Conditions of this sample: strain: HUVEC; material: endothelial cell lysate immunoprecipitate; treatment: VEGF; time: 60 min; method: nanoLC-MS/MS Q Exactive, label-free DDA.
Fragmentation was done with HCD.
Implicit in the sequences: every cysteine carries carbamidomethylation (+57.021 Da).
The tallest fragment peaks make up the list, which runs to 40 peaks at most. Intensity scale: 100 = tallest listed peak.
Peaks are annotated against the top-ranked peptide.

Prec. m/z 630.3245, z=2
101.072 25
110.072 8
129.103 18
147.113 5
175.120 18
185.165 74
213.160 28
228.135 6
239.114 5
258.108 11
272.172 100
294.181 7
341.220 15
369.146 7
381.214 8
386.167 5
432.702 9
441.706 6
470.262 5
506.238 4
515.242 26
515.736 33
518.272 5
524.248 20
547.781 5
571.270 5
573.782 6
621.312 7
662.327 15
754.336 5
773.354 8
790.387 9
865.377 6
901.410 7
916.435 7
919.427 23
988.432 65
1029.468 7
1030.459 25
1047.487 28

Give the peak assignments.
294.181  y2
381.214  y3
518.272  y4
662.327  y6
790.387  y7
919.427  y8
1047.487  y9
524.248  y9++
573.782  y10++
213.160  b2
341.220  b3
470.262  b4
547.781  b10++
773.354  y7-NH3
901.410  y8-H2O
1029.468  y9-H2O
1030.459  y9-NH3
515.242  y9-H2O++
515.736  y9-NH3++
185.165  a2
621.312  precursor-H2O++
228.135  internal VQ
258.108  internal QE
386.167  internal QEQ
101.072  immonium Q
110.072  immonium H

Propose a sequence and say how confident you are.
1. LVQEQGSHSKF	99%

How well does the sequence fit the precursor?
m/z calculated: 630.3226. Resulting error: +3.1 ppm.

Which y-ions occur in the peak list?
y2, y3, y4, y6, y7, y8, y9 and y10.